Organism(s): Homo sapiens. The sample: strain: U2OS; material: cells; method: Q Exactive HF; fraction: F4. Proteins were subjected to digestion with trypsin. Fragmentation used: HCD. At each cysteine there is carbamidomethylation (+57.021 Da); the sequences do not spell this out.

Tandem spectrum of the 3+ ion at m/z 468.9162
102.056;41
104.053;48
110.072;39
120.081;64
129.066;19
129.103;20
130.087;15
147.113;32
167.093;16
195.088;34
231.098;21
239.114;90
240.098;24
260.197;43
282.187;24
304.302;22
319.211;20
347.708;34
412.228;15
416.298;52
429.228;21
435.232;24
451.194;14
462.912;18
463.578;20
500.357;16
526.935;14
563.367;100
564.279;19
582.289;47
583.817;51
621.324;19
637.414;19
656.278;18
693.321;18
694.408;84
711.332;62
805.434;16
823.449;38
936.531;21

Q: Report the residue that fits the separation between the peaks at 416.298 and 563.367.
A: The match is phenylalanine (F): gap 147.069, residue mass 147.068.

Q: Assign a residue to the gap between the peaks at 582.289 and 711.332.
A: Between the peaks lies a gap of 129.043, matching glutamate (E), for which the residue mass is 129.043.

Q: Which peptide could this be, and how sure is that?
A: THTEIEMFLRK 99%

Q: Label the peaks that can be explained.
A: 102.056 -> imm(E); 104.053 -> imm(M); 110.072 -> imm(H); 120.081 -> imm(F); 129.103 -> y1-H2O+; 130.087 -> y1-NH3+; 147.113 -> y1+; 231.098 -> int(TE); 239.114 -> b2+; 282.187 -> y4++; 347.708 -> y5++; 412.228 -> y6++; 416.298 -> y3+; 435.232 -> y10+++; 451.194 -> b4-H2O+; 462.912 -> precursor-H2O+++; 563.367 -> y4+; 564.279 -> b5-H2O+; 582.289 -> b5+; 583.817 -> y9++; 693.321 -> b6-H2O+; 694.408 -> y5+; 711.332 -> b6+; 805.434 -> y6-H2O+; 823.449 -> y6+; 936.531 -> y7+